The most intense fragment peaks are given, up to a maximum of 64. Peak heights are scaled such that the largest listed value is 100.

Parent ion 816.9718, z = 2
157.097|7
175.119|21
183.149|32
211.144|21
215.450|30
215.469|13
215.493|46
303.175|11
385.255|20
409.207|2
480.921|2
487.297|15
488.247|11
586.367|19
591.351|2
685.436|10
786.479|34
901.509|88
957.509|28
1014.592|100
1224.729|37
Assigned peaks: 175.119: y1 +R, 303.175: y3 +GA, 487.297: y5 +AL, 586.367: y6 +V, 685.436: y7 +V, 786.479: y8 +T, 901.509: y9 +D, 1014.592: y10 +L, 1224.729: y12 +PL, 409.207: b4, 488.247: b5-18, 183.149: int LP-28, 211.144: int LP
Possible sequences: {"[Gln->pyro-Glu]-QLPSPLLDTVVALGAR": 0.99}
PTMs: cyclisation to pyroglutamate on the N-terminus | Calculated mass: 1631.9247 Da | Mass error: +2.7 ppm | Backbone bonds with an ion: 9 of 15 | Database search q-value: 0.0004

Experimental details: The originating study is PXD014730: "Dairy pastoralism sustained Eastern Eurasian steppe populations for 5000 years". Proteolysis was carried out with trypsin. The data come from Q Exactive.